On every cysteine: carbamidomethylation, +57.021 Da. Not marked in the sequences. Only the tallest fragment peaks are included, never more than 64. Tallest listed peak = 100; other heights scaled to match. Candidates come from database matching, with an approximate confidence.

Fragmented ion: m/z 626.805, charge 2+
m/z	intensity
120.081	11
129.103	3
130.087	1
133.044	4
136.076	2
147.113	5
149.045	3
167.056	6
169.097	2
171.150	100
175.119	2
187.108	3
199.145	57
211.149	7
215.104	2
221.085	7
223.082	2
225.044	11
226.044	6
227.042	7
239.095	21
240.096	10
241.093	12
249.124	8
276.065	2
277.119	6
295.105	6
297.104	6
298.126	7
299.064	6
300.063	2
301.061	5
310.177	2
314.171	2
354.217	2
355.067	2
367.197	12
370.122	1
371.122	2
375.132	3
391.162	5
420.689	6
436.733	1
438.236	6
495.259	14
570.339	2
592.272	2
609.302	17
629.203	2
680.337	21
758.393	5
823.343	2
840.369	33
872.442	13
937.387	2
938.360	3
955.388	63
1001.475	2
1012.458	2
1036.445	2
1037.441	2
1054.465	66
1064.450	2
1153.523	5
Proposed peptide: VVVDCANGAGYK
Probability: 0.99
Mods: only the fixed ones | Chemical formula: C53H85N15O18S | Intensity explained: 69% | Backbone bonds with an ion: 11 of 11 | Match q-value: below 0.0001 | From protein: Phosphoglucosamine mutase (glmM, Q57BJ0) | Residues: 179-190
Peak annotations:
* 147.113 = y(1)+
* 310.177 = y(2)+
* 367.197 = y(3)+
* 438.236 = y(4)+
* 495.259 = y(5)+
* 609.302 = y(6)+
* 680.337 = y(7)+
* 840.369 = y(8)+
* 420.689 = y(8)++
* 955.388 = y(9)+
* 1054.465 = y(10)+
* 1153.523 = y(11)+
* 199.145 = b(2)+
* 129.103 = y(1)-H2O+
* 130.087 = y(1)-NH3+
* 592.272 = y(6)-NH3+
* 823.343 = y(8)-NH3+
* 937.387 = y(9)-H2O+
* 1036.445 = y(10)-H2O+
* 1037.441 = y(10)-NH3+
* 171.150 = a(2)+
* 187.108 = internal-VD-CO
* 215.104 = internal-VD
* 276.065 = internal-DC
* 314.171 = internal-VVD
* 375.132 = internal-VDC
* 133.044 = imm(C(cam))
* 136.076 = imm(Y)

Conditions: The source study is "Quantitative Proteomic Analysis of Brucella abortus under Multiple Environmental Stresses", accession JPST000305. The sample is from Brucella abortus. Proteins were subjected to digestion with trypsin. Spectra from Q Exactive.